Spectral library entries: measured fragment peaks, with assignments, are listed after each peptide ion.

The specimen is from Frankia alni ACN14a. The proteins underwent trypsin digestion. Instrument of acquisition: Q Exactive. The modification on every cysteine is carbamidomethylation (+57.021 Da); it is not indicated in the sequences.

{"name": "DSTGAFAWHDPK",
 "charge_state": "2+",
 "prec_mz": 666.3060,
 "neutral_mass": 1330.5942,
 "mz_array": [101.071,101.108,110.072,120.081,129.066,129.103,130.050,130.086,147.077,147.113,157.061,159.077,167.055,171.077,175.072,175.119,183.149,185.056,201.087,203.066,212.103,218.114,225.044,226.155,230.114,239.095,244.166,253.093,258.109,268.094,286.103,289.151,324.146,325.114,343.124,355.070,359.029,359.195,361.136,395.182,414.162,429.087,432.172,439.172,496.253,510.209,565.279,579.244,632.267,650.277,657.275,682.332,728.309,753.369,785.337,868.387,886.386,900.436,971.475,973.412,1028.496,1070.450,1088.441,1129.546],
 "intensity_array": [2,3,7,5,2,14,8,3,18,14,4,4,3,2,11,6,2,4,3,8,4,7,2,13,5,3,100,15,3,3,11,2,4,3,8,5,20,5,3,2,3,3,5,15,10,12,3,2,2,3,15,11,4,13,12,3,9,17,5,5,11,2,16,4],
 "assignment": ["internal GA-CO","K immonium","H immonium","F immonium","internal GA","y1-H2O","","y1-NH3","","y1","","internal TG","","","a2","","","b2-H2O","","b2","internal TGA-H2O","","","y2-H2O","internal TGA","","y2","internal HD","","","b3-H2O","","internal WH","","b4-H2O","","","y3","b4","internal AWH","b5-H2O","","b5","internal WHD","y4","internal AWHD","y10(2+)","b6","b7-H2O","b7","","y5","","y6","","","","y7","y8","b9","y9","","b10","y10"]}
Est. probability: 99%

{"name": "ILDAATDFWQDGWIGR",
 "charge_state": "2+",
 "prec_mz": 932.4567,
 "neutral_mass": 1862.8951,
 "mz_array": [157.133,158.093,159.077,159.092,175.119,185.129,187.071,199.181,215.114,225.196,226.118,227.176,229.118,232.141,253.191,256.166,258.109,270.109,300.155,325.188,341.146,342.202,343.201,345.225,353.181,359.159,364.150,368.219,371.193,385.246,413.240,439.256,454.231,456.173,456.283,472.239,474.183,484.276,531.306,567.318,588.326,603.242,621.254,682.336,700.350,703.353,734.338,813.400,814.385,831.412,1017.491,1164.560,1262.579,1279.588,1281.567,1363.618,1380.636,1433.662,1434.661,1451.673,1522.713,1619.738,1620.732,1637.738],
 "intensity_array": [3,3,6,6,15,3,14,63,4,4,3,29,11,54,6,4,31,4,30,3,11,56,16,30,4,7,4,6,34,6,13,5,11,5,6,4,4,7,8,4,100,4,5,3,4,35,4,4,8,46,63,61,3,47,8,4,69,5,6,39,17,5,6,33],
 "assignment": ["","y1-NH3","internal DA-CO","W immonium","y1","","internal DA","a2","y2-NH3","","","b2","internal LD","y2","","","internal DAA","","internal LDA","","","b3","","y3","","internal DAAT","internal TDF","","internal LDAA","a4","b4","","","","a5","","","b5","y4","b6-H2O","y5","","","b7-H2O","b7","y6","","y7-H2O","y7-NH3","y7","y8","y9","","y10","","y11-NH3","y11","y12-H2O","y12-H2O+i","y12","y13","y14-H2O","y14-H2O+i","y14"]}
Est. probability: 99%